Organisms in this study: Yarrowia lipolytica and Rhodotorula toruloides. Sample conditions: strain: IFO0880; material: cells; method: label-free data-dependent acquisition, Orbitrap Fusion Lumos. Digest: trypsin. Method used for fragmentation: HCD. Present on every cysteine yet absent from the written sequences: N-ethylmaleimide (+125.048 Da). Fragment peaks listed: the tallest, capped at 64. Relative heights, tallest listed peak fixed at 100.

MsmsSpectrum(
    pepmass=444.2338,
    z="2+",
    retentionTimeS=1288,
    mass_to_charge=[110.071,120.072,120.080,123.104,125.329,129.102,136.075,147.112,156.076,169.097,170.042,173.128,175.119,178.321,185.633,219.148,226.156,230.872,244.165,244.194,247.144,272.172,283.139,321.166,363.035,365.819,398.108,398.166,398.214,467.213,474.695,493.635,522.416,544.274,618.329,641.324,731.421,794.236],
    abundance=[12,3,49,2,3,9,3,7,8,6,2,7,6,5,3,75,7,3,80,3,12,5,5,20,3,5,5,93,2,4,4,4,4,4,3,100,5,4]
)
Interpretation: FVPANDPK
Assignment confidence: high
PTMs: none
Elemental formula: C41H62N10O12
Calculated monoisotopic mass: 886.4549 Da
Share of listed intensity explained: 81%
Bonds covered: 4 of 7
Precursor neutral mass: 886.453 Da
Termini: one end was not made by the enzyme
Peaks accounted for: {"imm. F": 120.080, "y1-H2O": 129.102, "y1": 147.112, "PA internal": 169.097, "a2": 219.148, "y2-H2O": 226.156, "y2": 244.165, "b2": 247.144, "PAN internal": 283.139, "y6++": 321.166, "PAND internal": 398.166, "y5": 544.274, "y6": 641.324}